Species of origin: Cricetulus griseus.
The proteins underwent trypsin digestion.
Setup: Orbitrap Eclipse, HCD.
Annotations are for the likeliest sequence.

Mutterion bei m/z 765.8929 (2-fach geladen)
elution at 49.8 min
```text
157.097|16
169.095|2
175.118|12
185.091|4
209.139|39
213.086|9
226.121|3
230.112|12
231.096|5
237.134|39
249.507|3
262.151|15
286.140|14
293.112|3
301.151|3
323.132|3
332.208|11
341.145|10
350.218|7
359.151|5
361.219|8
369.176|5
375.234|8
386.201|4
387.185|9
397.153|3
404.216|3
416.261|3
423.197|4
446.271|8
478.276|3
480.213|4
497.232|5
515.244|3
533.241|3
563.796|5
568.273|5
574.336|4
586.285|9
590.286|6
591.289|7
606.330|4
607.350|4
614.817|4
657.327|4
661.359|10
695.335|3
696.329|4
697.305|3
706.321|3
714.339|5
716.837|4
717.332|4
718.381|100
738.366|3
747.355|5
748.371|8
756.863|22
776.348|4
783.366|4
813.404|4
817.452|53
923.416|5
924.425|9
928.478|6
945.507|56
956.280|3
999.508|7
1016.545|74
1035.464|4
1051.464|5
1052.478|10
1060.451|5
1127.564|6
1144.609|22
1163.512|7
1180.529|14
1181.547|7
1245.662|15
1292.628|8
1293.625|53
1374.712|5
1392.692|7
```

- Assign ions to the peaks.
  175.118 is y1, 262.151 is y2, 375.234 is y3, 446.271 is y4, 574.336 is y5, 661.359 is y6, 718.381 is y7, 817.452 is y8, 945.507 is y9, 1016.545 is y10, 1144.609 is y11, 1245.662 is y12, 1374.712 is y13, 157.097 is b2, 286.140 is b3, 387.185 is b4, 515.244 is b5, 586.285 is b6, 714.339 is b7, 813.404 is b8, 928.478 is y9-NH3, 999.508 is y10-NH3, 1127.564 is y11-NH3, 563.796 is y11-H2O^2+, 614.817 is y12-NH3^2+, 369.176 is b4-H2O, 497.232 is b5-H2O, 568.273 is b6-H2O, 696.329 is b7-H2O, 697.305 is b7-NH3, 213.086 is int. ET-H2O, 230.112 is int. TQ, 231.096 is int. ET, 301.151 is int. TQA

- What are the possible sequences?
  GVETQAQVGSQALSR
ID confidence: very high
Other contenders: nothing close

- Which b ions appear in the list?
  b2, b3, b4, b5, b6, b7 and b8.

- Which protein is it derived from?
  Conserved oligomeric Golgi complex subunit 1 (Cog1, A0A8C2MH76), residues 928 to 942.

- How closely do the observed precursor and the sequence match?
  Since the calculated m/z is 765.8972, the error works out to -5.6 ppm.

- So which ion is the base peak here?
  m/z 718.381 = y7; the last 7 residues (GSQALSR), charge 1+.